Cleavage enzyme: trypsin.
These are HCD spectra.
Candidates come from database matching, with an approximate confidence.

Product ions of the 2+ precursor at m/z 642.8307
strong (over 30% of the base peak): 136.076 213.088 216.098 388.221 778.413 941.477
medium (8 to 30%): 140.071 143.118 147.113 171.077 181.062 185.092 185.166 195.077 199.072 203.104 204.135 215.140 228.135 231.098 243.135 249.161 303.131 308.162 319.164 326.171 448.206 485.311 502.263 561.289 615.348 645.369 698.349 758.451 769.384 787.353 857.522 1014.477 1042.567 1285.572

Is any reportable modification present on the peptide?
No, there is none to report.

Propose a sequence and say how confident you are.
ETLYYLNPSGK
Certainty: firm

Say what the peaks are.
{"147.113": "y1", "204.135": "y2", "388.221": "y4", "502.263": "y5", "615.348": "y6", "778.413": "y7", "941.477": "y8", "231.098": "b2", "213.088": "b2-H2O", "326.171": "b3-H2O", "203.104": "a2", "185.092": "PS internal", "215.140": "TL internal", "228.135": "LN internal", "136.076": "immonium Y"}

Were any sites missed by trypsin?
Zero.